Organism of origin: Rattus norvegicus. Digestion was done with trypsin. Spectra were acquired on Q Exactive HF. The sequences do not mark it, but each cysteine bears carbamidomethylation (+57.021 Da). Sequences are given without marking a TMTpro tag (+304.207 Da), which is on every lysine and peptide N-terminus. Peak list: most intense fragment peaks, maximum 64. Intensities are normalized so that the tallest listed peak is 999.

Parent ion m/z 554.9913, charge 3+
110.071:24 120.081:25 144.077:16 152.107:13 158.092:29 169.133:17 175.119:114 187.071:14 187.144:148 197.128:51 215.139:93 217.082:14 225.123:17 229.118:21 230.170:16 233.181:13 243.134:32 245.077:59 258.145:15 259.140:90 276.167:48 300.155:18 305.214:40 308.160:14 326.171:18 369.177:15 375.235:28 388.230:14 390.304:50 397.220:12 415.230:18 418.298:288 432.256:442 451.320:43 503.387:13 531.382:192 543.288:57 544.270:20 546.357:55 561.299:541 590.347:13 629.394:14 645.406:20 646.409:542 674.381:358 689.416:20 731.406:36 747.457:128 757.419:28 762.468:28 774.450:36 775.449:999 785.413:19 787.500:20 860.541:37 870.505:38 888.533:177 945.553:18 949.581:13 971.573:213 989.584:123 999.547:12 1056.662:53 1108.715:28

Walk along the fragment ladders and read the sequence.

The precursor ion at m/z 554.9913 carries charge 3+, so its neutral mass is 1661.952 Da.

The y ions, taken from the C-terminus, build up from water plus a proton (19.018):
y1 175.119: +156.101 = R
y2 276.167: +101.048 = T
y3 375.235: +99.068 = V
y4 432.256: +57.021 = G
y5 561.299: +129.043 = E
y6 674.381: +113.082 = L/I
Last y -> MH+ (whole peptide): 988.58 = a gap (residues unknown)

b ions read from the N-terminal end; the starting point is a proton (1.007):
b1 418.298: +417.291 = L/I with the terminal +304.21
b2 531.382: +113.084 = L/I
b3 646.409: +115.027 = D
b4 775.449: +129.040 = E
b5 888.533: +113.084 = L/I
b6 989.584: +101.051 = T

With a calculated mass of 1661.952 Da, LLDELTLEGVTR is the matched peptide. The masses do not tell L from I, so that choice is not read from the ladders.

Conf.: 99%
Fragment matches:
- y1-NH3, 158.092
- y1, 175.119
- internal-EG, 187.071
- internal-LT-CO, 187.144
- internal-LT-H2O, 197.128
- internal-LT, 215.139
- internal-DE-CO, 217.082
- internal-EL-H2O, 225.123
- internal-LD, 229.118
- internal-EL, 243.134
- internal-DE, 245.077
- internal-GVT, 258.145
- y2-NH3, 259.140
- y2, 276.167
- internal-LEG, 300.155
- intact tag, 305.214
- y3, 375.235
- a1, 390.304
- y4-NH3, 415.230
- b1, 418.298
- y4, 432.256
- a2, 503.387
- b2, 531.382
- y5-H2O, 543.288
- y5-NH3, 544.270
- y5, 561.299
- b3, 646.409
- y6, 674.381
- a4, 747.457
- y7-H2O, 757.419
- b4, 775.449
- a5, 860.541
- y8-H2O, 870.505
- b5, 888.533
- b6-H2O, 971.573
- b6, 989.584
- y9-H2O, 999.547